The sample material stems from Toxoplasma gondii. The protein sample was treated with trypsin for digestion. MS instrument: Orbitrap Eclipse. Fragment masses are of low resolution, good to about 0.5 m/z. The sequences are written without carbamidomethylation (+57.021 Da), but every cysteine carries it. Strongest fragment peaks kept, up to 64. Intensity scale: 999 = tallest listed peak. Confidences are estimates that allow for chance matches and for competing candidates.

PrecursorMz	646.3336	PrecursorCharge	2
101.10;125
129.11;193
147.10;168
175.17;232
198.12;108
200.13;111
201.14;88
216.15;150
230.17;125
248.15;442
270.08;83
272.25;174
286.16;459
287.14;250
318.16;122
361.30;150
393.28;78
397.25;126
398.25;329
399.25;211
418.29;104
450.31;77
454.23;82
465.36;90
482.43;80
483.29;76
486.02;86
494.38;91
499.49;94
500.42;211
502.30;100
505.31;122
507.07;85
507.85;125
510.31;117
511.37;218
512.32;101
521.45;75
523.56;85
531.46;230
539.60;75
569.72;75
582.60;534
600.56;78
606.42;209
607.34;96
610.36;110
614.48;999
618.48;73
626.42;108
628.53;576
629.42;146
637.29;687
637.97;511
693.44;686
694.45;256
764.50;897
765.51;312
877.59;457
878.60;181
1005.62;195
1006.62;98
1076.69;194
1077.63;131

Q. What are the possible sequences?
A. QSAQLASTSGSVR
Confidence: high

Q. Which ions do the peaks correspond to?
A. {"175.17": "y1", "361.30": "y3", "418.29": "y4", "505.31": "y5", "606.42": "y6", "693.44": "y7", "764.50": "y8", "877.59": "y9", "1005.62": "y10", "1076.69": "y11", "582.60": "y12^2", "216.15": "b2", "198.12": "b2-H2O", "397.25": "b4-H2O", "398.25": "b4-NH3", "510.31": "b5-H2O", "511.37": "b5-NH3", "101.10": "a1", "500.42": "a5", "637.29": "precursor-H2O^2", "512.32": "b5-NH3 13C", "607.34": "y6 13C", "694.45": "y7 13C", "765.51": "y8 13C", "878.60": "y9 13C", "1006.62": "y10 13C", "1077.63": "y11 13C"}